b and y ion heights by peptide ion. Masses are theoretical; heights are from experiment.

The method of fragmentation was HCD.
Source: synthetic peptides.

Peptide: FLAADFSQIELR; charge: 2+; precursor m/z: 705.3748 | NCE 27
-----
MZ: 175.119; intensity: 11; assignment: y_1
MZ: 261.160; intensity: 90; assignment: b_2
MZ: 288.203; intensity: 14; assignment: y_2
MZ: 332.197; intensity: 45; assignment: b_3
MZ: 403.234; intensity: 8; assignment: b_4
MZ: 417.246; intensity: 14; assignment: y_3
MZ: 518.261; intensity: 7; assignment: b_5
MZ: 530.330; intensity: 10; assignment: y_4
MZ: 575.299; intensity: 8; assignment: y_10(2+)
MZ: 631.841; intensity: 7; assignment: y_11(2+)
MZ: 658.388; intensity: 13; assignment: y_5
MZ: 745.420; intensity: 38; assignment: y_6
MZ: 880.420; intensity: 11; assignment: b_8
MZ: 892.489; intensity: 43; assignment: y_7
MZ: 1007.516; intensity: 56; assignment: y_8
MZ: 1078.553; intensity: 52; assignment: y_9
MZ: 1149.590; intensity: 100; assignment: y_10
-----

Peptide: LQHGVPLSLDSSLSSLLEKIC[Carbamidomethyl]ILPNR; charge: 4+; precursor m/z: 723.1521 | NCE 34
-----
MZ: 175.119; intensity: 15; assignment: y_1
MZ: 193.611; intensity: 2; assignment: y_3(2+)
MZ: 242.150; intensity: 7; assignment: b_2
MZ: 250.153; intensity: 3; assignment: y_4(2+)
MZ: 289.162; intensity: 3; assignment: y_2
MZ: 386.215; intensity: 86; assignment: y_3
MZ: 416.737; intensity: 8; assignment: b_8(2+)
MZ: 443.252; intensity: 10; assignment: y_7(2+)
MZ: 499.299; intensity: 41; assignment: y_4
MZ: 507.300; intensity: 23; assignment: y_8(2+)
MZ: 535.299; intensity: 3; assignment: b_5
MZ: 571.821; intensity: 24; assignment: y_9(2+)
MZ: 574.309; intensity: 18; assignment: b_11(2+)
MZ: 612.383; intensity: 25; assignment: y_5
MZ: 617.825; intensity: 7; assignment: b_12(2+)
MZ: 628.363; intensity: 45; assignment: y_10(2+)
MZ: 684.905; intensity: 36; assignment: y_11(2+)
MZ: 717.883; intensity: 3; assignment: b_14(2+)
MZ: 728.421; intensity: 100; assignment: y_12(2+)
MZ: 753.419; intensity: 4; assignment: y_20(3+)
MZ: 761.399; intensity: 4; assignment: b_15(2+)
MZ: 772.413; intensity: 69; assignment: y_6
MZ: 828.479; intensity: 29; assignment: y_14(2+)
MZ: 832.468; intensity: 34; assignment: b_8
MZ: 871.995; intensity: 43; assignment: y_15(2+)
MZ: 885.497; intensity: 46; assignment: y_7
MZ: 1013.592; intensity: 21; assignment: y_8
MZ: 1029.567; intensity: 18; assignment: y_18(2+)
MZ: 1059.594; intensity: 4; assignment: b_20(2+)
MZ: 1142.635; intensity: 20; assignment: y_9
MZ: 1147.611; intensity: 9; assignment: b_11
MZ: 1234.643; intensity: 4; assignment: b_12
MZ: 1255.719; intensity: 12; assignment: y_10
MZ: 1368.803; intensity: 3; assignment: y_11
MZ: 1455.835; intensity: 4; assignment: y_12
-----

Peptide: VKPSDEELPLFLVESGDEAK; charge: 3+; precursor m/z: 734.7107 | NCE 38
-----
MZ: 147.113; intensity: 28; assignment: y_1
MZ: 218.150; intensity: 45; assignment: y_2
MZ: 228.171; intensity: 21; assignment: b_2
MZ: 325.223; intensity: 4; assignment: b_3
MZ: 347.193; intensity: 26; assignment: y_3
MZ: 449.729; intensity: 8; assignment: b_8(2+)
MZ: 462.219; intensity: 14; assignment: y_4
MZ: 498.256; intensity: 12; assignment: b_9(2+)
MZ: 519.241; intensity: 41; assignment: y_5
MZ: 527.282; intensity: 3; assignment: b_5
MZ: 554.798; intensity: 4; assignment: b_10(2+)
MZ: 606.273; intensity: 92; assignment: y_6
MZ: 628.332; intensity: 4; assignment: b_11(2+)
MZ: 656.325; intensity: 3; assignment: b_6
MZ: 734.408; intensity: 3; assignment: b_13(2+)
MZ: 735.316; intensity: 100; assignment: y_7
MZ: 785.368; intensity: 24; assignment: b_7
MZ: 834.384; intensity: 86; assignment: y_8
MZ: 898.452; intensity: 59; assignment: b_8
MZ: 947.468; intensity: 38; assignment: y_9
MZ: 995.504; intensity: 9; assignment: b_9
MZ: 1028.510; intensity: 7; assignment: b_19(2+)
MZ: 1094.536; intensity: 23; assignment: y_10
MZ: 1108.589; intensity: 38; assignment: b_10
MZ: 1207.620; intensity: 3; assignment: y_11
MZ: 1255.657; intensity: 19; assignment: b_11
MZ: 1304.673; intensity: 6; assignment: y_12
MZ: 1368.741; intensity: 3; assignment: b_12
-----

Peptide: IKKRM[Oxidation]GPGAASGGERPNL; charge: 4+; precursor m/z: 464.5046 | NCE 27
-----
MZ: 132.102; intensity: 9; assignment: y_1
MZ: 242.186; intensity: 2; assignment: b_2
MZ: 246.145; intensity: 1; assignment: y_2
MZ: 319.188; intensity: 1; assignment: b_9(3+)
MZ: 342.867; intensity: 2; assignment: b_10(3+)
MZ: 343.198; intensity: 5; assignment: y_3
MZ: 365.723; intensity: 1; assignment: b_6(2+)
MZ: 371.696; intensity: 3; assignment: y_7(2+)
MZ: 371.878; intensity: 4; assignment: b_11(3+)
MZ: 390.885; intensity: 2; assignment: b_12(3+)
MZ: 409.892; intensity: 1; assignment: b_13(3+)
MZ: 414.250; intensity: 1; assignment: b_7(2+)
MZ: 415.212; intensity: 3; assignment: y_8(2+)
MZ: 442.760; intensity: 2; assignment: b_8(2+)
MZ: 452.907; intensity: 1; assignment: b_14(3+)
MZ: 478.279; intensity: 28; assignment: b_9(2+)
MZ: 499.299; intensity: 9; assignment: y_4
MZ: 504.940; intensity: 14; assignment: b_15(3+)
MZ: 513.797; intensity: 43; assignment: b_10(2+)
MZ: 526.382; intensity: 1; assignment: b_4
MZ: 537.291; intensity: 2; assignment: b_16(3+)
MZ: 538.611; intensity: 1; assignment: y_16(3+)
MZ: 557.313; intensity: 16; assignment: b_11(2+)
MZ: 575.306; intensity: 100; assignment: b_17(3+)
MZ: 581.309; intensity: 1; assignment: y_17(3+)
MZ: 585.824; intensity: 12; assignment: b_12(2+)
MZ: 614.335; intensity: 6; assignment: b_13(2+)
MZ: 628.341; intensity: 8; assignment: y_5
MZ: 678.856; intensity: 1; assignment: b_14(2+)
MZ: 685.363; intensity: 12; assignment: y_6
MZ: 742.384; intensity: 16; assignment: y_7
MZ: 756.907; intensity: 1; assignment: b_15(2+)
MZ: 829.416; intensity: 4; assignment: y_8
-----

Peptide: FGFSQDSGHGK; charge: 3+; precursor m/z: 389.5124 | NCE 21
-----
MZ: 147.113; intensity: 3; assignment: y_1
MZ: 171.100; intensity: 1; assignment: y_3(2+)
MZ: 199.611; intensity: 1; assignment: y_4(2+)
MZ: 204.134; intensity: 7; assignment: y_2
MZ: 205.097; intensity: 32; assignment: b_2
MZ: 243.127; intensity: 11; assignment: y_5(2+)
MZ: 300.640; intensity: 3; assignment: y_6(2+)
MZ: 341.193; intensity: 3; assignment: y_3
MZ: 352.166; intensity: 4; assignment: b_3
MZ: 364.670; intensity: 6; assignment: y_7(2+)
MZ: 398.215; intensity: 8; assignment: y_4
MZ: 408.186; intensity: 47; assignment: y_8(2+)
MZ: 439.198; intensity: 3; assignment: b_4
MZ: 481.720; intensity: 47; assignment: y_9(2+)
MZ: 485.247; intensity: 17; assignment: y_5
MZ: 510.231; intensity: 100; assignment: y_10(2+)
MZ: 567.256; intensity: 1; assignment: b_5
MZ: 600.274; intensity: 26; assignment: y_6
MZ: 682.283; intensity: 3; assignment: b_6
MZ: 728.332; intensity: 9; assignment: y_7
MZ: 815.364; intensity: 20; assignment: y_8
-----

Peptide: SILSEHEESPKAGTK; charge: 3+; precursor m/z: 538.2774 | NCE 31
-----
MZ: 147.113; intensity: 5; assignment: y_1
MZ: 201.123; intensity: 24; assignment: b_2
MZ: 248.160; intensity: 1; assignment: y_2
MZ: 301.187; intensity: 1; assignment: y_6(2+)
MZ: 305.182; intensity: 2; assignment: y_3
MZ: 314.207; intensity: 2; assignment: b_3
MZ: 344.703; intensity: 1; assignment: y_7(2+)
MZ: 376.219; intensity: 4; assignment: y_4
MZ: 409.224; intensity: 1; assignment: y_8(2+)
MZ: 473.746; intensity: 1; assignment: y_9(2+)
MZ: 504.314; intensity: 1; assignment: y_5
MZ: 542.275; intensity: 17; assignment: y_10(2+)
MZ: 601.367; intensity: 4; assignment: y_6
MZ: 606.796; intensity: 7; assignment: y_11(2+)
MZ: 619.307; intensity: 1; assignment: b_11(2+)
MZ: 650.312; intensity: 36; assignment: y_12(2+)
MZ: 688.399; intensity: 3; assignment: y_7
MZ: 706.854; intensity: 100; assignment: y_13(2+)
MZ: 763.396; intensity: 2; assignment: y_14(2+)
MZ: 817.441; intensity: 5; assignment: y_8
MZ: 925.426; intensity: 1; assignment: b_8
MZ: 946.484; intensity: 5; assignment: y_9
MZ: 1083.543; intensity: 1; assignment: y_10
-----

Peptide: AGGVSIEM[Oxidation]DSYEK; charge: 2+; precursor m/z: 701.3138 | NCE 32
-----
MZ: 129.066; intensity: 16; assignment: b_2
MZ: 147.113; intensity: 19; assignment: y_1
MZ: 186.087; intensity: 61; assignment: b_3
MZ: 276.155; intensity: 11; assignment: y_2
MZ: 285.156; intensity: 26; assignment: b_4
MZ: 372.188; intensity: 16; assignment: b_5
MZ: 439.219; intensity: 9; assignment: y_3
MZ: 515.724; intensity: 4; assignment: y_8(2+)
MZ: 526.251; intensity: 26; assignment: y_4
MZ: 559.240; intensity: 6; assignment: y_9(2+)
MZ: 608.774; intensity: 4; assignment: y_10(2+)
MZ: 641.278; intensity: 17; assignment: y_5
MZ: 788.313; intensity: 22; assignment: y_6
MZ: 917.356; intensity: 67; assignment: y_7
MZ: 1030.440; intensity: 31; assignment: y_8
MZ: 1117.472; intensity: 100; assignment: y_9
-----

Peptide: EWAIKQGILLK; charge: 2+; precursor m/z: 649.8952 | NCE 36
-----
MZ: 147.113; intensity: 89; assignment: y_1
MZ: 260.197; intensity: 66; assignment: y_2
MZ: 316.129; intensity: 58; assignment: b_2
MZ: 373.281; intensity: 35; assignment: y_3
MZ: 387.166; intensity: 66; assignment: b_3
MZ: 400.274; intensity: 17; assignment: y_7(2+)
MZ: 456.816; intensity: 5; assignment: y_8(2+)
MZ: 486.365; intensity: 7; assignment: y_4
MZ: 492.334; intensity: 12; assignment: y_9(2+)
MZ: 500.250; intensity: 8; assignment: b_4
MZ: 543.386; intensity: 46; assignment: y_5
MZ: 585.374; intensity: 12; assignment: y_10(2+)
MZ: 628.345; intensity: 3; assignment: b_5
MZ: 671.445; intensity: 49; assignment: y_6
MZ: 756.404; intensity: 7; assignment: b_6
MZ: 799.540; intensity: 100; assignment: y_7
MZ: 813.425; intensity: 13; assignment: b_7
MZ: 912.624; intensity: 45; assignment: y_8
MZ: 926.509; intensity: 18; assignment: b_8
MZ: 983.661; intensity: 67; assignment: y_9
MZ: 1039.594; intensity: 5; assignment: b_9
MZ: 1169.740; intensity: 1; assignment: y_10
-----